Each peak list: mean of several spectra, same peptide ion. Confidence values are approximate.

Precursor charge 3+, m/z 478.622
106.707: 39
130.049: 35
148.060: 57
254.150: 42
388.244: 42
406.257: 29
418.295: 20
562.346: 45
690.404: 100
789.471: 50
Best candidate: [+304.2054]-TVGAGVIGTILE 90%
Modifications: an iTRAQ 8-plex tag on the N-terminus
Molecular formula: C57[13C]7H112N15[15N]O20
Explained intensity: 69%
Source protein: Elongation factor Tu, chloroplastic (TUFA, P17745)
Residues: 465-476
Protein's organism: Arabidopsis thaliana
Order not fixed by the main ion series: V2-G3, A4-G5, I7-L11
Peaks accounted for:
mz,ion
148.060,y1
406.257,b1
562.346,b3
690.404,b5
789.471,b6
130.049,y1-18

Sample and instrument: The sample was taken from Arabidopsis thaliana. Fragmentation type: HCD.